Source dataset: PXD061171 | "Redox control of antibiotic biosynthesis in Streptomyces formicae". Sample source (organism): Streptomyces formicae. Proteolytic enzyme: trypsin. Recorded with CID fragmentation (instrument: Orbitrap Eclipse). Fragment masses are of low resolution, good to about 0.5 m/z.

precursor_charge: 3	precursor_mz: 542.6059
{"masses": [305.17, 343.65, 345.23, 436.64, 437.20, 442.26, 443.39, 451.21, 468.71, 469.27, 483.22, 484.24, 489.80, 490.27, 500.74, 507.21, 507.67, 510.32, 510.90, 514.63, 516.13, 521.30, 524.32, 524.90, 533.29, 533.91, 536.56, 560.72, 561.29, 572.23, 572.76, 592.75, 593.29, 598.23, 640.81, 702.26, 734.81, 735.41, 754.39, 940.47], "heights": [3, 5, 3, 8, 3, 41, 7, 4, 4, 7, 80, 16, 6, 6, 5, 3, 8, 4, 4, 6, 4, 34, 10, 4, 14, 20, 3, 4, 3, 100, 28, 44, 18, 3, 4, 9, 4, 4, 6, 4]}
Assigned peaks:
y(4)	483.22
y(5)	598.23
y(7)	754.39
y(9)	940.47
y(11)++	592.75
b(8)++	572.23
b(2)-H2O	521.30
b(1) or y(8)++	442.26
y(4) isotope	484.24
Suggested sequence: (+304.21)-HPM(+15.99)GEGVDPNPR (confidence 0.90)
Mods: a TMTpro tag on the N-terminus and oxidation on M3
Molecular formula: C62[13C]7H109N19[15N]2O22S
Mass error: +0.4 ppm
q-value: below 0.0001
Neutral mass: 1624.796 Da